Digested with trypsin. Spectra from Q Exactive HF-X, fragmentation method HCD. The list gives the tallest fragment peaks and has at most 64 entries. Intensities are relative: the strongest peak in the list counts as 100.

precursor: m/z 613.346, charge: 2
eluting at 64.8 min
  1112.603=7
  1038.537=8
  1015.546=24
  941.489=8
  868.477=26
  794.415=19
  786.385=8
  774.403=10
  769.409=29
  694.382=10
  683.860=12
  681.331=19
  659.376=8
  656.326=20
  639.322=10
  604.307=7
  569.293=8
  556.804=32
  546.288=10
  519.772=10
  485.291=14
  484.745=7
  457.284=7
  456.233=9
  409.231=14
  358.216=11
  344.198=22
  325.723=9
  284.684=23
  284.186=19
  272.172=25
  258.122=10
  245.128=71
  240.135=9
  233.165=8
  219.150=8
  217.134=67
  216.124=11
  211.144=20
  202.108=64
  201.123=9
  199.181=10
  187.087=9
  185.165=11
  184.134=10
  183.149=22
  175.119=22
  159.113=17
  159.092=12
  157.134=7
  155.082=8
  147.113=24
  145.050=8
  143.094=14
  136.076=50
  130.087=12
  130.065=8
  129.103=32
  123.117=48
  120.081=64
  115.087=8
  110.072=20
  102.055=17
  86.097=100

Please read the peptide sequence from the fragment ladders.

Taking the precursor at m/z 613.346 with its charge of 2+, we get a neutral mass of 1224.677 Da.

The y series goes from the C-terminus, and its starting value is water plus a proton (19.018):
y1 147.113: +128.095 = K
y? 569.293: +422.180 = a gap, left open
y? 656.326: +87.033 = S
y? 769.409: +113.083 = L/I
y? 868.477: +99.068 = V
y? 1015.546: +147.069 = F
y? 1112.603: +97.057 = P
Last y -> MH+ (whole peptide): 113.08 = L/I

The b ladder begins at 1.007 (a proton) and is read from the N-terminus:
b2 211.144: +210.137 = a gap, perhaps L/I + P
b3 358.216: +147.072 = F
b4 457.284: +99.068 = V

These steps get as far as LPFVLS[422.180 Da]K, leaving the gaps open. L stands for leucine or isoleucine, which have the same mass.

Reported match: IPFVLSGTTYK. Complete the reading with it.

422.180 = GTTY (calculated 422.180)
Whole peptide: calculated 1224.675 Da, measured 1224.677.

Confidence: 99%
Peaks accounted for:
86.097: L/I immonium
120.081: F immonium
129.103: y1-H2O
130.087: y1-NH3
136.076: Y immonium
147.113: y1
183.149: a2
211.144: b2
344.198: int PFV
358.216: b3
457.284: b4
556.804: y10^2+
569.293: y5
656.326: y6
769.409: y7
868.477: y8
1015.546: y9
1112.603: y10